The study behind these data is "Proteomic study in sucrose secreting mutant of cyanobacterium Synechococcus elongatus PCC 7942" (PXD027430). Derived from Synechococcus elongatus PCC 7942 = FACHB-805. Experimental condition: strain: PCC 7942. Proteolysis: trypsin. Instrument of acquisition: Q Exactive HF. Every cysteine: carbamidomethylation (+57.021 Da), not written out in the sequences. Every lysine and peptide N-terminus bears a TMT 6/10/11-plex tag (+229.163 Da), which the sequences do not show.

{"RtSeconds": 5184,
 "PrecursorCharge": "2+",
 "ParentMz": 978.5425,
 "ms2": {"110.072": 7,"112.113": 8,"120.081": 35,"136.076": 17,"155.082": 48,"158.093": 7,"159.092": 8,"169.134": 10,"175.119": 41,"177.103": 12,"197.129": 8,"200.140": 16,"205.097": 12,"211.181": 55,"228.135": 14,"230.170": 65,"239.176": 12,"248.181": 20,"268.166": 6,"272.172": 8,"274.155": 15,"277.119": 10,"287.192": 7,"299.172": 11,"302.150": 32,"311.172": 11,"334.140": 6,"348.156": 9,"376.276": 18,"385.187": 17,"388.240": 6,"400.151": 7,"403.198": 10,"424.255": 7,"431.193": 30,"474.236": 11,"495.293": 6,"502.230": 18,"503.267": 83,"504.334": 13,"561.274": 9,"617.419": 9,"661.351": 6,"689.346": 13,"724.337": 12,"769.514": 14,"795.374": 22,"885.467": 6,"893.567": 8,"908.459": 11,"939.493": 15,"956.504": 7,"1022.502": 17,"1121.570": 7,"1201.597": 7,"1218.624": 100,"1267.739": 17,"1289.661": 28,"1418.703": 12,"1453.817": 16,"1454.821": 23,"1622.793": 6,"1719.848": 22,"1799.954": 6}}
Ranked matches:
  GTDWPVAVNLLGTVER (prob. 90%)
Chemical formula: C85[13C]4H143N22[15N]O26 | Share of listed intensity explained: 27% | Cleavages seen: 7 of 15 | Source protein: 3-octaprenyl-4hydroxybenzoate decarboxylase (Synpcc7942_2588, Q31K01) | Position in protein: 53-68 | Measured neutral mass: 1955.070 Da
Interpreted peaks:
* 175.119 = y1
* 1267.739 = y12
* 1453.817 = y13
* 287.192 = b1
* 388.240 = b2
* 503.267 = b3
* 689.346 = b4
* 885.467 = b6
* 956.504 = b7
* 158.093 = y1-NH3
* 661.351 = a4
* 159.092 = immonium W
* 230.170 = cleaved tag
* 1454.821 = y13 13C